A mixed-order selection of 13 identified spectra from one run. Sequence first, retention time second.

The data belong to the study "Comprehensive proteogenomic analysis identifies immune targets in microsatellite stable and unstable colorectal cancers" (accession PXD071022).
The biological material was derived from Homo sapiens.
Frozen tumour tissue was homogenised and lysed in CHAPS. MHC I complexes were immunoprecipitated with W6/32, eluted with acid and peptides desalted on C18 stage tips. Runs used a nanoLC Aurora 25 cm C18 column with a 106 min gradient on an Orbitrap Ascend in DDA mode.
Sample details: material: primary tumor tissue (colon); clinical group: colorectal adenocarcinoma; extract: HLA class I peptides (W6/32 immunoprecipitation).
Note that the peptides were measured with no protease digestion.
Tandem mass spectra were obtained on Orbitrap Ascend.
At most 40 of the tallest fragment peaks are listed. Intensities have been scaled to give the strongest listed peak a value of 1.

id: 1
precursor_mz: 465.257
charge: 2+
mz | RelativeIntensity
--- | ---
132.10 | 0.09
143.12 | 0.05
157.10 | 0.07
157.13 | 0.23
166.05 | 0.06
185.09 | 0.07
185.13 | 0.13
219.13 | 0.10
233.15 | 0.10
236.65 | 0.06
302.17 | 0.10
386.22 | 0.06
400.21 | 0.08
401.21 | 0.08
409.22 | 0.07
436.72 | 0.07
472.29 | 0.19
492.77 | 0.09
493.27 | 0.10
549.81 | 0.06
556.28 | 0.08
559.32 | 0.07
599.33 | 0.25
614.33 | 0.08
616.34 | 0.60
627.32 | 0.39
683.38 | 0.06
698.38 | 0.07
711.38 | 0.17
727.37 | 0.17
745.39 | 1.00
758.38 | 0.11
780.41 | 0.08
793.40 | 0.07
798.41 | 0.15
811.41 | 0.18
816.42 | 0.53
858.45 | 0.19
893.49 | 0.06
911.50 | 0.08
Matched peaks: 132.10 (y1+ +L) | 219.13 (y2+ +S) | 472.29 (y4+ +PR) | 236.65 (y4++) | 559.32 (y5+ +S) | 616.34 (y6+ +G) | 745.39 (y7+ +E) | 816.42 (y8+ +A) | 185.13 (b2+ +LA) | 711.38 (b7+) | 798.41 (b8+ +S) | 727.37 (y7-H2O+) | 157.13 (a2+) | 683.38 (a7+) | 157.10 (internal-SP-CO) | 185.09 (internal-SP)
Putative peptide: LAEGSPRSL
ID confidence: near certain, 99%
RT (min): 36.7

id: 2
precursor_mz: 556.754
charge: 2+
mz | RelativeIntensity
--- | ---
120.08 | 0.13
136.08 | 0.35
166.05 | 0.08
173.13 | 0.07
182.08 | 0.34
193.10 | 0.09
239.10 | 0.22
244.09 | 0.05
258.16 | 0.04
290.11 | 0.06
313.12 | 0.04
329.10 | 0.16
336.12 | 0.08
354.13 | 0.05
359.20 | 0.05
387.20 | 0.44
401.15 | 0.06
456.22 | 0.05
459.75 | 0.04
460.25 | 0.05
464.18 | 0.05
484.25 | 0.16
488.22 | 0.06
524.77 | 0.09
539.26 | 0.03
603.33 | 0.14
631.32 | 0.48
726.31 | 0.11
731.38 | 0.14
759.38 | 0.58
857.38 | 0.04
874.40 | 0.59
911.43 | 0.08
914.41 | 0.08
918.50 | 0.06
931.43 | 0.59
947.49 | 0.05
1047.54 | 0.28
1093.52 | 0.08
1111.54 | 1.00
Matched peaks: 182.08 (y1+ +Y) | 239.10 (y2+ +G) | 354.13 (y3+ +D) | 726.31 (y6+ +PFQ) | 258.16 (b2+ +RT) | 387.20 (b3+ +E) | 484.25 (b4+ +P) | 631.32 (b5+ +F) | 759.38 (b6+ +Q) | 874.40 (b7+ +D) | 931.43 (b8+ +G) | 336.12 (y3-H2O+) | 464.18 (y4-H2O+) | 857.38 (b7-NH3+) | 914.41 (b8-NH3+) | 359.20 (a3+) | 603.33 (a5+) | 731.38 (a6+) | 244.09 (internal-QD) | 488.22 (internal-PFQD) | 120.08 (immonium F) | 136.08 (immonium Y)
Putative peptide: RTEPFQDGY
ID confidence: near certain, 99%
RT (min): 49.3

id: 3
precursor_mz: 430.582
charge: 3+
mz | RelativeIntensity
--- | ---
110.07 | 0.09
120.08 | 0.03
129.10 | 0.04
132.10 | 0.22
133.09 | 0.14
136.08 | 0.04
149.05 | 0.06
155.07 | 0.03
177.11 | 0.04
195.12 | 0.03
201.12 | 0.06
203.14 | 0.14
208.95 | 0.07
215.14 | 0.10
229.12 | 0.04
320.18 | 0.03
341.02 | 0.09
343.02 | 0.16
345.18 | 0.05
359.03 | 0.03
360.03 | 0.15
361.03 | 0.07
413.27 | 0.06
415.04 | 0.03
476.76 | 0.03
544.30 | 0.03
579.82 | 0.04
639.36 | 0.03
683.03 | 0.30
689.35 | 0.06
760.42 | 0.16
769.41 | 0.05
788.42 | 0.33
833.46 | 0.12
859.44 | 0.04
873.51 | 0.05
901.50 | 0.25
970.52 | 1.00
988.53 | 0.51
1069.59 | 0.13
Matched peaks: 132.10 (y1+ +L) | 203.14 (y2+ +A) | 689.35 (b6+) | 345.18 (b6++) | 788.42 (b7+ +V) | 901.50 (b8+ +L) | 988.53 (b9+ +S) | 544.30 (b10++ +V) | 579.82 (b11++ +A) | 970.52 (b9-H2O+) | 1069.59 (b10-H2O+) | 760.42 (a7+) | 873.51 (a8+) | 201.12 (internal-LS) | 110.07 (immonium H)
Putative peptide: HPRSPNVLSVAL
ID confidence: near certain, 99%
RT (min): 74.0

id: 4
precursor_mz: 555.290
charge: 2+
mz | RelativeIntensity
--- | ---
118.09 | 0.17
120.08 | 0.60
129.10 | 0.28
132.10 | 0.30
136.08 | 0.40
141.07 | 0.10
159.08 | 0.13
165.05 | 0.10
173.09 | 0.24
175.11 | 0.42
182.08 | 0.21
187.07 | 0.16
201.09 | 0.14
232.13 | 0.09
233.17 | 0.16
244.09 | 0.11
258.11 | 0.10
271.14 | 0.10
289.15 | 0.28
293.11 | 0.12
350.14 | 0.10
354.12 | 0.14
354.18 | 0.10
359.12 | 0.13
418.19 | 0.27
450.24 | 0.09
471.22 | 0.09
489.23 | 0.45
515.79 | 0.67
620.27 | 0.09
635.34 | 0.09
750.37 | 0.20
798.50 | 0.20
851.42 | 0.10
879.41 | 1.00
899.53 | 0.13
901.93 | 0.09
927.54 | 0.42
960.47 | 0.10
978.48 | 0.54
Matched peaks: 132.10 (y1+ +L) | 635.34 (b5+) | 750.37 (b6+ +D) | 879.41 (b7+ +E) | 978.48 (b8+ +V) | 960.47 (b8-H2O+) | 851.42 (a7+) | 136.08 (immonium Y)
Putative peptide: KETLYDEVL
ID confidence: near certain, 99%
Apparently also in the isolation window: GEGDFLAEGGGV, charge 2, m/z 554.25; its peaks: 118.09 (y1+) | 175.11 (y2+) | 187.07 (b2+) | 232.13 (y3+) | 244.09 (b3+) | 289.15 (y4+) | 359.12 (b4+) | 418.19 (y5+) | 489.23 (y6+)
RT (min): 79.1

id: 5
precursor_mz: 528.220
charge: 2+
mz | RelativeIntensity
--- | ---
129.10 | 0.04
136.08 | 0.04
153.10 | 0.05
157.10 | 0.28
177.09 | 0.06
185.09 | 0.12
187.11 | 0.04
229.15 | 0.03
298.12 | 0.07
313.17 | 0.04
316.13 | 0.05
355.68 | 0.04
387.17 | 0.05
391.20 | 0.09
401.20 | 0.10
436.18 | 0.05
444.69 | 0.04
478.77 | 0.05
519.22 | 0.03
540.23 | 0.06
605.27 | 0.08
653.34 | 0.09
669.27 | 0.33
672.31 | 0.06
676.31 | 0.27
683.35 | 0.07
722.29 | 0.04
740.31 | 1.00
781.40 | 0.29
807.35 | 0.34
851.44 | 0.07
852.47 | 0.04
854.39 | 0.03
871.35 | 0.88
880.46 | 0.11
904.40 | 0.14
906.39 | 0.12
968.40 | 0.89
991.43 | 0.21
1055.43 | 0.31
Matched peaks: 540.23 (y4+) | 669.27 (y5+ +E) | 740.31 (y6+ +A) | 871.35 (y7+ +M) | 436.18 (y7++) | 968.40 (y8+ +P) | 185.09 (b2+ +SP) | 316.13 (b3+ +M) | 387.17 (b4+ +A) | 672.31 (b6+ +ER) | 906.39 (b8+ +SM(ox)) | 605.27 (y5-CH4SO+) | 676.31 (y6-CH4SO+) | 722.29 (y6-H2O+) | 807.35 (y7-CH4SO+) | 904.40 (y8-CH4SO+) | 298.12 (b3-H2O+) | 444.69 (b8-H2O++) | 157.10 (a2+) | 519.22 (prec-H2O++) | 1055.43 (prec+)
Putative peptide: SPMAERSM(ox)M
ID confidence: very likely, 95%
RT (min): 28.9

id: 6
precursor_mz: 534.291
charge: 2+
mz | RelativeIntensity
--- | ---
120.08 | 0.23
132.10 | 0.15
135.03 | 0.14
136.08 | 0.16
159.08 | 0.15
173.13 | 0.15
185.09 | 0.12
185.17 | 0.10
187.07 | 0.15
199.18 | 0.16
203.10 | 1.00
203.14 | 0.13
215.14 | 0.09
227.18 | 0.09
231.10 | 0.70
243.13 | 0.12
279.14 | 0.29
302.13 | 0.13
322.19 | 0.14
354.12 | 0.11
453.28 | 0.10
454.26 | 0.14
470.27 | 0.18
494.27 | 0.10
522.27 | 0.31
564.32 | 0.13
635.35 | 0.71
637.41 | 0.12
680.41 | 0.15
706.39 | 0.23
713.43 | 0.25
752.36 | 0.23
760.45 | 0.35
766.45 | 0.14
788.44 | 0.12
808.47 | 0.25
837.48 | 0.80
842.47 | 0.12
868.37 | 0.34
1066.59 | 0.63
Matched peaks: 132.10 (y1+ +L) | 203.14 (y2+ +A) | 453.28 (y4+ +HI) | 637.41 (y6+ +IA) | 766.45 (y7+ +E) | 837.48 (y8+ +A) | 231.10 (b2+ +TE) | 302.13 (b3+ +A) | 752.36 (b7+) | 203.10 (a2+) | 322.19 (internal-IAH)
Putative peptide: TEAEIAHIAL
ID confidence: near certain, 99%
RT (min): 79.3

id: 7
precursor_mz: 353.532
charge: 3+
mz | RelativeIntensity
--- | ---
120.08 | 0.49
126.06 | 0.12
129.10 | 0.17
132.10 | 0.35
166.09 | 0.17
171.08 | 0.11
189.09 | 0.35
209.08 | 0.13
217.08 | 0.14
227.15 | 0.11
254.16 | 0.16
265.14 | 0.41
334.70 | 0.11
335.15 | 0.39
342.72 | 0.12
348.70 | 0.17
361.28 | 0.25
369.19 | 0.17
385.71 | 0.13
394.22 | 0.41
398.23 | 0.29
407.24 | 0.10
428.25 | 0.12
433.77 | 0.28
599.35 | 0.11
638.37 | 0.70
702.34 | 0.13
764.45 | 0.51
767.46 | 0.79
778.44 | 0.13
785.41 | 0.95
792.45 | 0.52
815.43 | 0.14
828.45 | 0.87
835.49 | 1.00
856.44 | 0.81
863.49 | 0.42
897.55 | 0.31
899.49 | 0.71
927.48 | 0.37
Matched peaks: 132.10 (y1+ +I) | 254.16 (b2+ +RP) | 369.19 (b3+ +D) | 638.37 (b5+ +LR) | 785.41 (b6+ +M(ox)) | 856.44 (b7+ +A) | 927.48 (b8+ +A) | 792.45 (b7-CH4SO+) | 863.49 (b8-CH4SO+) | 828.45 (a7+) | 899.49 (a8+)
Putative peptide: RPDLRM(ox)AAI
ID confidence: near certain, 98%
RT (min): 43.2

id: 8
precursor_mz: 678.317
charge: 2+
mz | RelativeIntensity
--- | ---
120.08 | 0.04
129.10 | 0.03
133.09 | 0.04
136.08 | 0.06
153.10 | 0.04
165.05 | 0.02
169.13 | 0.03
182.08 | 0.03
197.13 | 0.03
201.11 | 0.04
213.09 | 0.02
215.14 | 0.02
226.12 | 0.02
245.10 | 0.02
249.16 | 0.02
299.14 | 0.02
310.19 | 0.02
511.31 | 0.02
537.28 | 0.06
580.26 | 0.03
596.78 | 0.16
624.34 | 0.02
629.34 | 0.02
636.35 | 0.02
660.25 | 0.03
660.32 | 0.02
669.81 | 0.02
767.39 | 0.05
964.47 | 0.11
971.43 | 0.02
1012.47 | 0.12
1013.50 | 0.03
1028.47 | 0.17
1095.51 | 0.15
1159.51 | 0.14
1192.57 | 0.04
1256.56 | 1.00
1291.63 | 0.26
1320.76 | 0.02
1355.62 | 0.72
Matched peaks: 537.28 (y4+) | 636.35 (y5+ +V) | 767.39 (y6+ +M) | 971.43 (y8+ +GM(ox)) | 1028.47 (y9+ +G) | 1159.51 (y10+ +M) | 580.26 (y10++) | 1256.56 (y11+ +P) | 197.13 (b2+ +VP) | 964.47 (y9-CH4SO+) | 1095.51 (y10-CH4SO+) | 169.13 (a2+) | 669.81 (prec-NH3++) | 120.08 (immonium F)
Putative peptide: VPMGGM(ox)MVRQSF
ID confidence: very likely, 90%
Other contenders: VPM(ox)GGMMVRQSF, long shot, 5%
RT (min): 66.5

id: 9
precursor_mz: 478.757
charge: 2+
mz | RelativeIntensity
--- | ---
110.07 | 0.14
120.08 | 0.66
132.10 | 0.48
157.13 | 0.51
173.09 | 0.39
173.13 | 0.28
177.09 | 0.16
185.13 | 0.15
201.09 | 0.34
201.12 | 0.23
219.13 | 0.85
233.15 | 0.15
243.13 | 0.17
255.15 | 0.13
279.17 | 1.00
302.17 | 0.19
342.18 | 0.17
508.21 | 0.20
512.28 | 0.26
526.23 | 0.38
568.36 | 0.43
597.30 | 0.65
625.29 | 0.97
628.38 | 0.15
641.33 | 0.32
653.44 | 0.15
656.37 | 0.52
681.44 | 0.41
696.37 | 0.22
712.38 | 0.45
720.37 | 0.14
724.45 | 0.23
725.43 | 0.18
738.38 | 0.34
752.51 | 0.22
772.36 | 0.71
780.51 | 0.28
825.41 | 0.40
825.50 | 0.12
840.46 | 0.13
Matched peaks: 132.10 (y1+ +L) | 219.13 (y2+ +S) | 526.23 (b5+) | 625.29 (b6+ +V) | 738.38 (b7+ +I) | 825.41 (b8+ +S) | 201.12 (y2-H2O+) | 508.21 (b5-H2O+) | 720.37 (b7-H2O+) | 597.30 (a6+) | 110.07 (immonium H)
Putative peptide: SEHTAVISL
ID confidence: near certain, 99%
RT (min): 63.1

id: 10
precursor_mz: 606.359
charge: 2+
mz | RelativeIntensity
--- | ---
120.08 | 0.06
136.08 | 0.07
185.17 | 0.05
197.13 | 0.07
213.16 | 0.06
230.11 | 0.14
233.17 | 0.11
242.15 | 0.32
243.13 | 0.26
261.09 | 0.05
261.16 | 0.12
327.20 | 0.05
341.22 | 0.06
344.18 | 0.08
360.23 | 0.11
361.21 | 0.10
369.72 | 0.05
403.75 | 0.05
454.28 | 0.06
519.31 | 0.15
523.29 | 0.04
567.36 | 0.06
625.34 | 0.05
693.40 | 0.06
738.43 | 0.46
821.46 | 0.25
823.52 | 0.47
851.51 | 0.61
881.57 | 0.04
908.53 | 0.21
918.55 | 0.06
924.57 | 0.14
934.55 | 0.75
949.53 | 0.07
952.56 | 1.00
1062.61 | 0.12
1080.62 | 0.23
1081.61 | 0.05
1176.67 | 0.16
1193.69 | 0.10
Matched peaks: 361.21 (y3+ +TQL) | 454.28 (b4+) | 567.36 (b5+ +I) | 738.43 (b7+ +GN) | 369.72 (b7++) | 851.51 (b8+ +L) | 952.56 (b9+ +T) | 1080.62 (b10+ +Q) | 242.15 (y2-H2O+) | 243.13 (y2-NH3+) | 344.18 (y3-NH3+) | 1081.61 (y10-NH3+) | 934.55 (b9-H2O+) | 1062.61 (b10-H2O+) | 823.52 (a8+) | 924.57 (a9+) | 230.11 (internal-TQ) | 625.34 (internal-PRSIGN)
Putative peptide: LPRSIGNLTQL
ID confidence: near certain, 99%
RT (min): 84.7

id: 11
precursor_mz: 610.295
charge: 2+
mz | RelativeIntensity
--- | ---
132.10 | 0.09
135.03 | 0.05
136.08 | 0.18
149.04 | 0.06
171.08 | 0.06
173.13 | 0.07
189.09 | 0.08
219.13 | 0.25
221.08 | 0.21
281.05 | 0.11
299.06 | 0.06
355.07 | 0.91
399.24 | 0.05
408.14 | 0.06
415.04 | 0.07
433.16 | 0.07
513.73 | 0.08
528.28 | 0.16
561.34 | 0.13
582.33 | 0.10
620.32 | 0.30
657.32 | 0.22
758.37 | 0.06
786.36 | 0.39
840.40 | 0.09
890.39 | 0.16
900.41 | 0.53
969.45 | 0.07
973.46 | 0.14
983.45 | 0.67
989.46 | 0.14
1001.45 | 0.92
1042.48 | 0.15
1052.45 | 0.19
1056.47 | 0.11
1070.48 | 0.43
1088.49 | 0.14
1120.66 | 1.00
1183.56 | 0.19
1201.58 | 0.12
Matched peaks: 132.10 (y1+ +L) | 219.13 (y2+ +S) | 399.24 (b3+ +REL) | 528.28 (b4+ +E) | 657.32 (b5+ +E) | 786.36 (b6+ +E) | 900.41 (b7+ +N) | 1001.45 (b8+ +T) | 1088.49 (b9+ +S) | 983.45 (b8-H2O+) | 1070.48 (b9-H2O+) | 758.37 (a6+) | 973.46 (a8+) | 171.08 (internal-TS-H2O) | 189.09 (internal-TS)
Putative peptide: RELEEENTSL
ID confidence: near certain, 99%
Apparently also in the isolation window: YSEGYPGQRY, charge 2, m/z 610.27; its peaks: 620.32 (y5+) | 840.40 (y7+) | 969.45 (y8+) | 1056.47 (y9+)
RT (min): 42.8

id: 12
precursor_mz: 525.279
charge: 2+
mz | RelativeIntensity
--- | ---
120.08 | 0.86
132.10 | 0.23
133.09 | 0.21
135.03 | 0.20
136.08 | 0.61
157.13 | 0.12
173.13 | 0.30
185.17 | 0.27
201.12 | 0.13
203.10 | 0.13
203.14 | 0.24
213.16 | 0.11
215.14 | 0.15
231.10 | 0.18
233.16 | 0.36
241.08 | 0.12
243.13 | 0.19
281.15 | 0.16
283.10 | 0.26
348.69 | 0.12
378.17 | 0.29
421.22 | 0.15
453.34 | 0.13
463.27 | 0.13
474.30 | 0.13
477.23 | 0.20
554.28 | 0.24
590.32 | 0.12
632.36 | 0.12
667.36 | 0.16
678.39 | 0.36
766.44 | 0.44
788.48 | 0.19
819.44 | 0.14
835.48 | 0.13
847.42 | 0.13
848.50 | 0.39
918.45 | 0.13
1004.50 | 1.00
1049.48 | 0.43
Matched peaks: 132.10 (y1+ +L) | 203.14 (y2+ +A) | 231.10 (b2+ +TE) | 378.17 (b3+ +F) | 477.23 (b4+ +V) | 590.32 (b5+ +I) | 847.42 (b7+ +QE) | 918.45 (b8+ +A) | 203.10 (a2+) | 120.08 (immonium F)
Putative peptide: TEFVIQEAL
ID confidence: near certain, 99%
RT (min): 101.1

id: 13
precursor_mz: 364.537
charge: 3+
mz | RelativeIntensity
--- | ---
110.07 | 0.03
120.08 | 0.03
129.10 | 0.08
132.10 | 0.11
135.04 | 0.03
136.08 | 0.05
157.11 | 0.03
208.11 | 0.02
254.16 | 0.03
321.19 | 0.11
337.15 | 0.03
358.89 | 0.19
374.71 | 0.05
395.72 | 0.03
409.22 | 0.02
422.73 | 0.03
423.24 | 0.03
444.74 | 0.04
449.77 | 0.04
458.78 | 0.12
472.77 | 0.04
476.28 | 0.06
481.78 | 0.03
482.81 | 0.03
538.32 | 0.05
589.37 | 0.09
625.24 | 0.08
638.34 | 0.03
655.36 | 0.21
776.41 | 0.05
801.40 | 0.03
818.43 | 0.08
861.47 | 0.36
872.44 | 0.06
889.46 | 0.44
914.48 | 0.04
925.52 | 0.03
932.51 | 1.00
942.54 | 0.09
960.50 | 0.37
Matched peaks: 132.10 (y1+ +L) | 254.16 (b2+ +RP) | 655.36 (b6+) | 818.43 (b7+ +Y) | 889.46 (b8+ +A) | 960.50 (b9+ +A) | 638.34 (b6-NH3+) | 801.40 (b7-NH3+) | 872.44 (b8-NH3+) | 861.47 (a8+) | 932.51 (a9+) | 136.08 (immonium Y)
Putative peptide: RPSASRYAAL
ID confidence: near certain, 99%
RT (min): 37.6